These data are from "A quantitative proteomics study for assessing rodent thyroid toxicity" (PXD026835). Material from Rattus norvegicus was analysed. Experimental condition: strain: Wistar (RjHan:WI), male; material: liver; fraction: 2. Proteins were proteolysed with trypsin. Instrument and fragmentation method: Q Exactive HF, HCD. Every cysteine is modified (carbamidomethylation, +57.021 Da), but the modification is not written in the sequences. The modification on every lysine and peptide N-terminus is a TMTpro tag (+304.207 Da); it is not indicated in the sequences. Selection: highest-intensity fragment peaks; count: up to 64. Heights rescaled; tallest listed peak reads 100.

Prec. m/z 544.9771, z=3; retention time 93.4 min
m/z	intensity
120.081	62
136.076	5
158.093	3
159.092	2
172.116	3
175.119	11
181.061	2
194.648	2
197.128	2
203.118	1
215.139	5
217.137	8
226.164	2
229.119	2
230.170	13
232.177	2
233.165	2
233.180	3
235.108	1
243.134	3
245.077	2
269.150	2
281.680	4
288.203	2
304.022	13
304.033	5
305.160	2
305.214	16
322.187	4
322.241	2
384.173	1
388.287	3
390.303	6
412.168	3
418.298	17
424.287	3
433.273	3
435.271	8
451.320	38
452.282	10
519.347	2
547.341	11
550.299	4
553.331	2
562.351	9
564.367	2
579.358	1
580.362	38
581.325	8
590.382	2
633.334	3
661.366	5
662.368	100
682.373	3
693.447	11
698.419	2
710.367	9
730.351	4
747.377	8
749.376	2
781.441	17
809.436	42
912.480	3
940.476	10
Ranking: {"LEDFMIEK": "99%"}
Mods: only the fixed ones; Chemical formula: C62[13C]14H123N11[15N]4O21S; Error: +0.3 ppm; Cleavages seen: 7 of 7; Order not fixed by the main ion series: none
Peaks accounted for: b_3 662.368, imm(F) 120.081, b_4 809.436, y_1 451.320, y_2 580.362, a_4 781.441, b_1 418.298, cleaved tag 305.214, b_2 547.341, y_3 693.447, b_5 940.476, y_2-H2O 562.351, a_1 390.303, internal-IE-CO 215.139, y_2-H2O++ 281.680, a_5 912.480, internal-IE 243.134, y_1++ 226.164, internal-ED 245.077, a_2 519.347